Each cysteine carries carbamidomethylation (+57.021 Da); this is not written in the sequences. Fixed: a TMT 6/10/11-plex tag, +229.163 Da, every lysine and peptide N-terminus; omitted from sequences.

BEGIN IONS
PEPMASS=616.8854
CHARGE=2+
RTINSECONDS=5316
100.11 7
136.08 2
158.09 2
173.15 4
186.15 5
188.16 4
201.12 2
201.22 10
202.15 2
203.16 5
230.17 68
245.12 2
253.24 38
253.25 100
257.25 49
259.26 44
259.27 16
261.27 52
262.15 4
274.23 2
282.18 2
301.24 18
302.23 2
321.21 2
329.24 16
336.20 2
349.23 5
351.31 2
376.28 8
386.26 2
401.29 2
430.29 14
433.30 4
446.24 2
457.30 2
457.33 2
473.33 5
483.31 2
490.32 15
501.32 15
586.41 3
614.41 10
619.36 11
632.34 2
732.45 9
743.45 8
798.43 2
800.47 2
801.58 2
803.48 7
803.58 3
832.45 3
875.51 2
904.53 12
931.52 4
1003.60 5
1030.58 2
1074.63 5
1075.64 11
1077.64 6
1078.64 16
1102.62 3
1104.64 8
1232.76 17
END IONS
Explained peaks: 230.17 intact tag | 301.24 a_1 | 329.24 b_1 | 376.28 y_1 | 430.29 b_2 | 433.30 y_2 | 473.33 a_3 | 483.31 b_3-18 | 490.32 y_3 | 501.32 b_3 | 586.41 a_4 | 614.41 b_4 | 619.36 y_4 | 732.45 y_5 | 743.45 b_5 | 800.47 b_6 | 803.48 y_6 | 904.53 y_7 | 1232.76 prec
Proposed peptide: VTALEGGK
Match confidence: 0.99
Formula: C49[13C]8H99N11[15N]2O16 | Precursor mass error: +1.7 ppm | Backbone bonds with an ion: 7 of 7 | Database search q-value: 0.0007 | Protein: Elongation factor 1-delta (MGAL_10B031759, A0A8B6E013) | Residues: 107-114 | Precursor neutral mass: 1231.756 Da

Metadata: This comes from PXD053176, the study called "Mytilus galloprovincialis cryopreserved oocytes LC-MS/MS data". Species sampled: Mytilus galloprovincialis. Recorded for this sample: material: oocytes; multiplexed conditions: seawater control, DMSO 1.5 M, ethylene glycol 1.5 M, each cryoprotectant with flash freezing or monitored slow freezing; fraction: 4. Proteins were proteolysed with trypsin. Data were collected on LTQ Orbitrap Elite.